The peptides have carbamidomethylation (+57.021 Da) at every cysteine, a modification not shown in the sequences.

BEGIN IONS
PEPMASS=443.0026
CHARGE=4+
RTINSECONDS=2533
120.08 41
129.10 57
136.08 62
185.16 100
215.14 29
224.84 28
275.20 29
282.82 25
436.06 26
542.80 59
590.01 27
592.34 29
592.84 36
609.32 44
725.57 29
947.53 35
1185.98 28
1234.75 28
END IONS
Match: VLEMIVHETELSIKK
Assignment confidence: 90%
PTMs: none; Molecular formula: C79H137N19O24S; Precursor mass error: +0.5 ppm; Bond coverage: 4 of 14; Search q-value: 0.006; Protein's organism: Caenorhabditis elegans; Measured neutral mass: 1767.981 Da; Order taken from the database: V1-I5, E8-I13
Explained peaks: 185.16 a2, 542.80 y9 2+, 129.10 y1-H2O, 592.84 y10 2+ isotope, 947.53 y8, 592.34 y10 2+, 275.20 y2

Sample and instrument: Source organism: Caenorhabditis elegans. The sample: material: embryos; treatment: heat stress (26 °C); extract: GFP-Trap immunoprecipitation. The protein sample was treated with trypsin for digestion. Precursors were fragmented using HCD; instrument: Orbitrap Exploris 480.